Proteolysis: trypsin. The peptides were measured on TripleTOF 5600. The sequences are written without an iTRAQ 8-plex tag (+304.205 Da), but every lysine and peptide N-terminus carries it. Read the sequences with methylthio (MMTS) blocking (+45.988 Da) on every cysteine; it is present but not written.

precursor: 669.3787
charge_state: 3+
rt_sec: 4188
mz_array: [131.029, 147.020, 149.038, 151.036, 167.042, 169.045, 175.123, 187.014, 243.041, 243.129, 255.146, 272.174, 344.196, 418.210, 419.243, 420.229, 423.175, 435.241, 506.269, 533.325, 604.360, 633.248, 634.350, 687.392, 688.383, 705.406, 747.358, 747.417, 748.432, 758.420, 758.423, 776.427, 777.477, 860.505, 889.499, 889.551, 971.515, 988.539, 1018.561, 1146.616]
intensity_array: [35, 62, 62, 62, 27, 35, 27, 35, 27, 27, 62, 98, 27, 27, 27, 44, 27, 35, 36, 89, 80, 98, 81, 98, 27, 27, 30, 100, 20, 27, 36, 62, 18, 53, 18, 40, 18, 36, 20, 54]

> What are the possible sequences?
DLATALEQLLQAYPR
Match probability: 99%
Runners-up: none in contention

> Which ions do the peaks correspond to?
255.146: y2-NH3, 272.174: y2, 418.210: y3-NH3, 435.241: y3, 506.269: y4, 533.325: b2, 604.360: b3, 687.392: b4-H2O, 705.406: b4, 747.417: y6, 758.423: b5-H2O, 860.505: y7, 971.515: y8-NH3, 988.539: y8, 1018.561: b7, 1146.616: b8

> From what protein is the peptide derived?
BH3-interacting domain death agonist (BID, P55957), residues 126 to 140.

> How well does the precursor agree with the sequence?
A theoretical m/z of 669.3790 puts the error at -0.4 ppm.

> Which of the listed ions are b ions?
b2, b3, b4, b7 and b8.